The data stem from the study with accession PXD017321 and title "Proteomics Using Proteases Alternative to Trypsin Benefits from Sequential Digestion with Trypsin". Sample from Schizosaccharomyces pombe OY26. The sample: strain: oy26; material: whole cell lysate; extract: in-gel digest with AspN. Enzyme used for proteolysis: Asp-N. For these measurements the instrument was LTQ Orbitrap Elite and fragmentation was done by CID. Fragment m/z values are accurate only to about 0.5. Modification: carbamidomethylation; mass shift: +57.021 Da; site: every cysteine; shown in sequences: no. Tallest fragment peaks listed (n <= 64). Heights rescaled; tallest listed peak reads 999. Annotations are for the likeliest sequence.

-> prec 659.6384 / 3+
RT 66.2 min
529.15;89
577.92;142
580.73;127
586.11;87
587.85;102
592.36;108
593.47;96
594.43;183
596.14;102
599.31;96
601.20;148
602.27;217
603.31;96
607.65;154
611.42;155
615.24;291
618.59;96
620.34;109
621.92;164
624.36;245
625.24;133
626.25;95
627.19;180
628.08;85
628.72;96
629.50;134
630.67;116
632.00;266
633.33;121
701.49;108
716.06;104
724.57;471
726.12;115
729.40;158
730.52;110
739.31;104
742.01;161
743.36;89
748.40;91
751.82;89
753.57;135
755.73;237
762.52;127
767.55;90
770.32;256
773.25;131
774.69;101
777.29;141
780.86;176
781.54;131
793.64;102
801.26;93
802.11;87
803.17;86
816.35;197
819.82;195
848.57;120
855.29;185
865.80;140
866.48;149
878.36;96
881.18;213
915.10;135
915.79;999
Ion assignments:
b15^2 915.79
y11^2 724.57
y7 878.36
Sequences that fit: {"DTEALSRYYSCQQKVE": 0.99}
Molecular formula: C83H129N23O31S
Calculated mass: 1975.8946 Da
Precursor mass error: -0.6 ppm
From protein: Tripeptidyl-peptidase 2 homolog (tpp2, Q9UT05)
Position in protein: 1068-1083